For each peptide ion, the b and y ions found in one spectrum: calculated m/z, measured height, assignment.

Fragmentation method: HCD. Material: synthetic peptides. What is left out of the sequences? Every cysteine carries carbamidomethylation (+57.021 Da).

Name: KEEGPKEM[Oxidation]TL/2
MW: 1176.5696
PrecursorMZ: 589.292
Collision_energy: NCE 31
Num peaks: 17
132.102 20 y1
233.150 78 y2
258.145 31 b2
380.185 14 y3
387.187 51 b3
399.703 13 b7^2
444.209 19 b4
473.221 33 b8^2
523.745 52 b9^2
541.262 30 b5
669.357 51 b6
734.375 49 y6
791.397 100 y7
798.399 36 b7
920.439 92 y8
945.435 50 b8
1049.482 81 y9

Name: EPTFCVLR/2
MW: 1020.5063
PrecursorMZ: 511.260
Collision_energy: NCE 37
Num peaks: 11
175.119 97 y1
227.103 20 b2
274.155 1 y4^2
288.203 39 y2
347.689 3 y5^2
387.271 33 y3
446.739 3 y7^2
547.302 100 y4
694.370 42 y5
795.418 46 y6
892.471 2 y7

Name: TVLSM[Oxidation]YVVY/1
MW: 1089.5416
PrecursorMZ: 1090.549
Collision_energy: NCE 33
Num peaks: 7
201.123 100 b2
281.150 14 y2
314.207 44 b3
401.239 45 b4
548.275 45 b5
711.338 45 b6
810.407 23 b7

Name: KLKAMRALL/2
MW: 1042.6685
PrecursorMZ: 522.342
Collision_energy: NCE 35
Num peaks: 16
132.102 10 y1
242.186 24 b2
245.186 2 y2
364.734 2 b6^2
370.281 4 b3
400.252 2 b7^2
401.752 27 y7^2
441.318 2 b4
456.794 10 b8^2
458.294 7 y8^2
472.324 4 y4
603.365 17 y5
674.402 64 y6
802.497 100 y7
912.581 1 b8
915.581 47 y8

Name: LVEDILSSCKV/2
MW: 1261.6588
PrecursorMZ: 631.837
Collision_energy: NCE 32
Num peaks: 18
118.086 1 y1
213.160 84 b2
246.181 22 y2
342.202 16 b3
347.184 1 y6^2
406.212 22 y3
457.229 37 b4
493.244 30 y4
570.313 12 b5
575.295 1 y10^2
580.276 71 y5
683.397 2 b6
693.360 60 y6
770.429 1 b7
806.444 23 y7
921.471 33 y8
1050.514 100 y9
1149.582 14 y10

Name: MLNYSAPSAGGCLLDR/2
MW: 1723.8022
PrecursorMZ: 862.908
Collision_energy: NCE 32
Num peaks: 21
175.119 13 y1
245.132 13 b2
290.146 3 y2
359.175 27 b3
403.230 2 y3
516.314 2 y4
522.238 4 b4
523.258 6 y10^2
558.777 1 y11^2
609.270 2 b5
676.345 1 y5
680.307 2 b6
733.366 3 y6
790.388 10 y7
861.425 5 y8
948.457 6 y9
1045.510 100 y10
1116.547 23 y11
1203.579 29 y12
1366.642 8 y13
1480.685 4 y14

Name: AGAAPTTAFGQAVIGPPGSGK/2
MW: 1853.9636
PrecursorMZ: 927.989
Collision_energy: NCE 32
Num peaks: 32
129.066 5 b2
147.113 2 y1
200.103 43 b3
204.134 4 y2
271.140 13 b4
291.166 4 y3
348.188 4 y4
368.193 3 b5
445.241 15 y5
469.241 2 b6
542.293 73 y6
570.288 6 b7
599.315 100 y7
641.325 6 b8
712.399 38 y8
744.396 1 y16^2
788.394 4 b9
792.923 15 y17^2
811.467 15 y9
828.441 2 y18^2
882.504 17 y10
973.474 2 b11
1010.563 6 y11
1044.511 4 b12
1067.584 30 y12
1143.579 2 b13
1214.653 27 y13
1256.663 2 b14
1285.690 14 y14
1386.738 8 y15
1487.785 6 y16
1584.838 17 y17

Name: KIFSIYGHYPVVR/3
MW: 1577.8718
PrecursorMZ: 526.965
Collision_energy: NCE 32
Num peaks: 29
175.119 17 y1
235.658 6 y4^2
242.186 6 b2
274.187 3 y2
317.190 2 y5^2
373.256 3 y3
385.719 12 y6^2
389.255 1 b3
414.230 8 y7^2
470.309 100 y4
473.761 17 b8^2
476.287 1 b4
495.761 20 y8^2
552.303 10 y9^2
555.293 2 b9^2
589.371 4 b5
595.819 20 y10^2
633.372 43 y5
653.353 1 b11^2
669.354 51 y11^2
725.896 17 y12^2
752.434 1 b6
770.431 12 y6
809.456 11 b7
827.452 28 y7
946.515 8 b8
990.516 23 y8
1103.600 3 y9
1190.632 6 y10

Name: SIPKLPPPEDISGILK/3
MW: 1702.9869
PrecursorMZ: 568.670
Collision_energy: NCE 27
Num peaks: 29
147.113 10 y1
201.123 44 b2
260.197 7 y2
270.181 5 b5^2
298.176 1 b3
318.708 7 b6^2
367.234 8 b7^2
430.302 4 y4
480.282 2 b9^2
486.274 4 y9^2
517.334 17 y5
534.800 9 y10^2
537.795 2 b10^2
539.355 5 b5
583.327 34 y11^2
630.419 8 y6
636.408 7 b6
639.869 7 y12^2
703.916 3 y13^2
722.906 3 b14^2
745.445 18 y7
752.443 100 y14^2
874.488 13 y8
959.556 1 b9
971.541 22 y9
1068.594 6 y10
1074.583 2 b10
1165.646 36 y11
1278.730 7 y12

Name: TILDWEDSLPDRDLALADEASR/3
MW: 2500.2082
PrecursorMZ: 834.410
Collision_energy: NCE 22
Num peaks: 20
175.119 5 y1
215.139 63 b2
328.223 15 b3
443.250 17 b4
577.258 5 y5
629.329 9 b5
648.295 20 y6
714.857 59 y13^2
758.372 6 b6
761.379 22 y7
771.400 13 y14^2
814.916 12 y15^2
832.416 15 y8
870.926 15 b15^2
872.429 21 y16^2
936.950 35 y17^2
1029.990 27 y18^2
1073.515 13 b9
1087.503 58 y19^2
1144.046 100 y20^2

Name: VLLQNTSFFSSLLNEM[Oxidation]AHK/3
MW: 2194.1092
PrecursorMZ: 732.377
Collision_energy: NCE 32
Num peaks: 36
147.113 6 y1
213.160 100 b2
284.172 13 y2
326.244 12 b3
355.209 6 y3
373.169 4 y6^2
429.711 5 y7^2
454.302 3 b4
486.253 4 y8^2
502.244 10 y4
529.769 2 y9^2
568.345 2 b5
573.285 9 y10^2
631.287 12 y5
646.819 10 y11^2
669.393 2 b6
720.353 8 y12^2
745.330 45 y6
756.425 1 b7
763.869 13 y13^2
814.393 9 y14^2
858.414 44 y7
871.414 23 y15^2
903.493 8 b8
935.444 11 y16^2
971.498 13 y8
991.986 11 y17^2
1048.528 2 y18^2
1050.562 2 b9
1058.530 21 y9
1145.562 37 y10
1292.630 22 y11
1439.699 8 y12
1526.731 7 y13
1564.837 1 b14
1627.778 3 y14